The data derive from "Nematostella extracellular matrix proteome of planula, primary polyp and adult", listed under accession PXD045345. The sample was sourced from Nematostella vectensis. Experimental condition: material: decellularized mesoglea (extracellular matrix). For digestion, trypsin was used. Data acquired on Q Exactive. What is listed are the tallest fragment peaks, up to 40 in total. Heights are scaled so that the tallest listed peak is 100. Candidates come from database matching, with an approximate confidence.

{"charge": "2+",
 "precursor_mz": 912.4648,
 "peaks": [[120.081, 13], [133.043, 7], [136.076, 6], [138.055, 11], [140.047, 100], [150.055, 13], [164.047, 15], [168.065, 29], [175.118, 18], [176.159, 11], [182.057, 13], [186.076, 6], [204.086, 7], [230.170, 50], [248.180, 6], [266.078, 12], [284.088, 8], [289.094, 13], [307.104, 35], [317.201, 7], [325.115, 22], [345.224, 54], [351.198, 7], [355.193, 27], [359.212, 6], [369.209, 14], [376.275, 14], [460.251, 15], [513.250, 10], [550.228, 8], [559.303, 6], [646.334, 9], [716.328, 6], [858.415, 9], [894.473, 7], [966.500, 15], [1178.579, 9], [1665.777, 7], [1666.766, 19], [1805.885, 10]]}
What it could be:
- [TMT6plex]-SQNSPDTTASNLGFR (0.90)
Precursor error: +7.6 ppm; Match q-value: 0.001; Taxon: Nematostella vectensis; Residues whose order the peaks leave open: Q2-N3, P5-D6, T7-F14
Fragment assignments: 175.118 y1, 966.500 y9, 1178.579 y11, 317.201 b1, 559.303 b3, 646.334 b4, 858.415 b6, 120.081 F immonium, 230.170 cleaved tag